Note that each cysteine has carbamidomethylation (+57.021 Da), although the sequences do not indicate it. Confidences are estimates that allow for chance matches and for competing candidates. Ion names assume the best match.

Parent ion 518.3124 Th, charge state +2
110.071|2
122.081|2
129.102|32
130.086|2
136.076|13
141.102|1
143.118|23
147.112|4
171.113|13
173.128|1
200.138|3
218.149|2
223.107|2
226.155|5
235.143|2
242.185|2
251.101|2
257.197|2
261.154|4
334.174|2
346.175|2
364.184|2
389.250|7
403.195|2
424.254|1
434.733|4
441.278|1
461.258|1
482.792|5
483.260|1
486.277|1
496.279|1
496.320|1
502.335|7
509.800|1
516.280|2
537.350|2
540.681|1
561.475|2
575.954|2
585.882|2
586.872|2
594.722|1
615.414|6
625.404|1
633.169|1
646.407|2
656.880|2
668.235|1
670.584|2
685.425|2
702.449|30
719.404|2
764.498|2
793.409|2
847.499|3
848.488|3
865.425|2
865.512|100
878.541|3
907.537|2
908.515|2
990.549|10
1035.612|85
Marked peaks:
129.102 → y1-H2O
130.086 → y1-NH3
136.076 → imm Y
143.118 → a2
147.112 → y1
171.113 → b2
223.107 → int(YS-CO)
242.185 → int(IK)
251.101 → int(YS)
261.154 → y2
334.174 → b3
346.175 → int(YSL-H2O)
364.184 → int(YSL)
389.250 → y3
403.195 → b4-H2O
424.254 → y7-H2O^2
482.792 → y8^2
502.335 → y4
509.800 → precursor-NH3^2
516.280 → b5-H2O
615.414 → y5
685.425 → y6-NH3
702.449 → y6
847.499 → y7-H2O
848.488 → y7-NH3
865.512 → y7
1035.612 → precursor
Interpretation: AVYSLIKNK (99%)
Molecular formula: C48H82N12O13; Calculated mass: 1034.6124 Da; Precursor error: -2.1 ppm; Intensity explained: 82%; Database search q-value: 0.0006; Taxon: Homo sapiens; Observed mass: 1034.610 Da; Stretches of unproven order: none

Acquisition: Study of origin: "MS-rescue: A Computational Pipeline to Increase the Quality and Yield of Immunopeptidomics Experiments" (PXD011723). The sample was obtained from Homo sapiens. Immunopeptidomics of the Jurkat T-cell leukemia line, in which HLA class I peptides were isolated after cell lysis with different detergents at concentrations above or below their critical micelle concentration. The data serve to test a computational pipeline that refines peptide-spectrum assignment using the HLA allele binding specificities of the cell line. The samples were not digested with a protease. The instrument in this experiment was Orbitrap Fusion Lumos.